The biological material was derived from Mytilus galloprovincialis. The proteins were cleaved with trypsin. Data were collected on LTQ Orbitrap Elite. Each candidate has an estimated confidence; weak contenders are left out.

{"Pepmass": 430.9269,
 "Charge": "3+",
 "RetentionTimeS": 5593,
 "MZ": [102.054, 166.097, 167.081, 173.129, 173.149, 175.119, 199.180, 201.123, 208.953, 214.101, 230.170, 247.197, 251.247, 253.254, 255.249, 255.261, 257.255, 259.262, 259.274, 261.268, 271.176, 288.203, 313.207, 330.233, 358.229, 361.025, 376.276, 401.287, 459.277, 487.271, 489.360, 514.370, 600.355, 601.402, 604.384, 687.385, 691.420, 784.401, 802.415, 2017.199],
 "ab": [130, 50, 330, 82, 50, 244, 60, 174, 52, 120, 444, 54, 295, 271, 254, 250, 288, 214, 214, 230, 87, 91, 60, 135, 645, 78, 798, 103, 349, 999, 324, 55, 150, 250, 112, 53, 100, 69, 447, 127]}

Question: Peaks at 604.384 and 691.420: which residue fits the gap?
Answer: A residue mass of 87.032, that of serine (S), matches the observed gap of 87.036.

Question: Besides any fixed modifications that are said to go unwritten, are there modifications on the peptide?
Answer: Yes, it has a TMT 6/10/11-plex tag on the N-terminus and a TMT 6/10/11-plex tag on K7.

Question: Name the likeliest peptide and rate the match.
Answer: [TMT6plex]-QELSDLK[TMT6plex]
How sure: confident, 99%
Could also be: none

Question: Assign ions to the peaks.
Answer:
102.05: imm E
173.13: LS-CO internal
201.12: LS internal
230.17: tag ion
330.23: a(1)
358.23: b(1)
376.28: y(1)
459.28: a(2)
487.27: b(2)
489.36: y(2)
600.36: b(3)
604.38: y(3)
687.39: b(4)
691.42: y(4)
784.40: b(5)-H2O
802.42: b(5)

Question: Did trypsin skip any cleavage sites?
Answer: It has none.

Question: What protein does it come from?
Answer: ZP domain-containing protein (MGAL_10B089244, A0A8B6GJD2), residues 349 to 355 (other genes whose proteins hold it: 3).

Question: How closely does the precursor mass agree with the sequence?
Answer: A theoretical m/z of 430.9272 puts the error at -0.6 ppm.